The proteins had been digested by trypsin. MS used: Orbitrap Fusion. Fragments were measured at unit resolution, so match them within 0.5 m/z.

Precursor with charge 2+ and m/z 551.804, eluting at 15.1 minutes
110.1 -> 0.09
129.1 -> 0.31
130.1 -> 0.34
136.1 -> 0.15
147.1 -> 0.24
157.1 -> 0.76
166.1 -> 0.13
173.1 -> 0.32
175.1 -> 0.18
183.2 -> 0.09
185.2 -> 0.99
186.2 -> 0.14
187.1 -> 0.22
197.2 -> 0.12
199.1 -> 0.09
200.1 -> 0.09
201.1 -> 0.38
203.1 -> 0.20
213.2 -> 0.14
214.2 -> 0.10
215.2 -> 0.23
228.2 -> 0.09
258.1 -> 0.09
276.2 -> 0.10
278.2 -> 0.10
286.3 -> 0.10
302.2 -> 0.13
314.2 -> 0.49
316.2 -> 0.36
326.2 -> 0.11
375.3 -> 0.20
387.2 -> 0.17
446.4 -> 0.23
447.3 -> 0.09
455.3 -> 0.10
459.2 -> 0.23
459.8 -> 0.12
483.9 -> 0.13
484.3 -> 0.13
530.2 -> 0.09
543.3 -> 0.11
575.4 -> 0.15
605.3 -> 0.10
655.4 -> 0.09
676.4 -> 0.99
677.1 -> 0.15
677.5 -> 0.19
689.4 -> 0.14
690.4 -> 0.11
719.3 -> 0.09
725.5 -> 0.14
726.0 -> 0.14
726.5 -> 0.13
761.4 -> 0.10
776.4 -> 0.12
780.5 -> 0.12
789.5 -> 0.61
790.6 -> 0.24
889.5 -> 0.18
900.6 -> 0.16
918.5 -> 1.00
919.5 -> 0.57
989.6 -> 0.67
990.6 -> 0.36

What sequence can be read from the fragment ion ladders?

Given a precursor m/z of 551.804 and a charge of 2+, the neutral mass equals 1101.593 Da.

y fragments, read from the C-terminus, starting with one water and one proton (19.018):
y1 147.1: +128.1 = K/Q
y2 276.2: +129.1 = E
y3 375.3: +99.1 = V
y4 446.4: +71.1 = A
y5 575.4: +129.0 = E
y6 676.4: +101.0 = T
y7 789.5: +113.1 = L/I
y8 918.5: +129.0 = E
y9 989.6: +71.1 = A
From the last y ion up to MH+: 113.0 = L/I

Stepping through the b ions from the N-terminus, beginning from a proton (1.007):
b2 185.2: +184.2 = possibly A + L/I, or P + S (order not shown)
b3 314.2: +129.0 = E

This spectrum was matched to IAEITEAVEK, which has a computed mass of 1101.592 Da. The mass differences alone cannot distinguish L from I or K from Q.

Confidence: very high
Peaks accounted for: 147.1 (y1), 276.2 (y2), 375.3 (y3), 446.4 (y4), 575.4 (y5), 676.4 (y6), 789.5 (y7), 918.5 (y8), 459.8 (y8++), 989.6 (y9), 185.2 (b2), 314.2 (b3), 129.1 (y1-H2O), 130.1 (y1-NH3), 157.1 (a2), 286.3 (a3), 447.3 (y4 13C), 790.6 (y7 13C), 919.5 (y8 13C), 990.6 (y9 13C)